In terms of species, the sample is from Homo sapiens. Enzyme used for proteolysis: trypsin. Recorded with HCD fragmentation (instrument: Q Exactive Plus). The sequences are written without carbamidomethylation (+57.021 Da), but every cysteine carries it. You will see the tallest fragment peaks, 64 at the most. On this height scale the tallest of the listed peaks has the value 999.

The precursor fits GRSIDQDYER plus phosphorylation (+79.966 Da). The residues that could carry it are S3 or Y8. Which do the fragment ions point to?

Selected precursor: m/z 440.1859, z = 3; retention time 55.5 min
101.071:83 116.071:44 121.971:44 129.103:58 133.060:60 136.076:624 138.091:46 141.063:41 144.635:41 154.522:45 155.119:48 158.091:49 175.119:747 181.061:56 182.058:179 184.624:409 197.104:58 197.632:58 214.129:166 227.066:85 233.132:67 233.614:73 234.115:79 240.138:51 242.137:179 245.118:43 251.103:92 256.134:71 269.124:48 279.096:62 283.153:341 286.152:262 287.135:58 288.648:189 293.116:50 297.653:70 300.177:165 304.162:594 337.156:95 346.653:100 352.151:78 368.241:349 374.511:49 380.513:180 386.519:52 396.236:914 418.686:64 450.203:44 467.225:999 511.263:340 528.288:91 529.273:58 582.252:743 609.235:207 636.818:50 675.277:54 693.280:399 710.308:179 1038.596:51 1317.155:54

The modification is located at S3, i.e. GRS[+79.9663]IDQDYER. For y3 at 467.225, y4 at 582.252 and b5 at 609.235, S3 gives a match and placement on Y8 gives none.

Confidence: 0.99
Ions assigned: 467.225 y3, 396.236 b4-98, 175.119 y1, 582.252 y4, 136.076 immonium Y, 304.162 y2, 693.280 y5-17, 283.153 b3-98, 511.263 b5-98, 286.152 y2-18, 609.235 b5, 710.308 y5, 214.129 b2, 346.653 y5-18(2+), 251.103 internal DY-28, 101.071 immonium Q, 234.115 y3(2+), 256.134 b5-98(2+), 279.096 internal DY, 197.104 b2-17, 287.135 y2-17, 158.091 y1-17, 450.203 y3-17